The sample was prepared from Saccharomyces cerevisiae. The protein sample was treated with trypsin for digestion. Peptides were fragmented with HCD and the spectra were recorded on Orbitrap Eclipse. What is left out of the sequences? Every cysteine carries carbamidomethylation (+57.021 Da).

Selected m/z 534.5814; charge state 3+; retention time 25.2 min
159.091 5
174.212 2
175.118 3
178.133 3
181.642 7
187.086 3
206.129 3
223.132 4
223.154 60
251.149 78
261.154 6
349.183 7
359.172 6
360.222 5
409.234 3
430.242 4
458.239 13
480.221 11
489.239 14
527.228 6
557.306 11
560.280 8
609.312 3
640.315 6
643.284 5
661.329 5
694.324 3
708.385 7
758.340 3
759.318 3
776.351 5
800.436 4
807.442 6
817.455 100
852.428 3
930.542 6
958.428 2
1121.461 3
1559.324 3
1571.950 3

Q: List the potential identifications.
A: IHM(ox)EIWDTAGQER
Confidence: confident

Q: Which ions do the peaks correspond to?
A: 159.091 is W immonium | 175.118 is y1 | 223.154 is a2 | 251.149 is b2 | 489.239 is y4 | 527.228 is b4 | 560.280 is y5 | 640.315 is b5 | 661.329 is y6 | 758.340 is y7-H2O | 759.318 is y7-NH3 | 776.351 is y7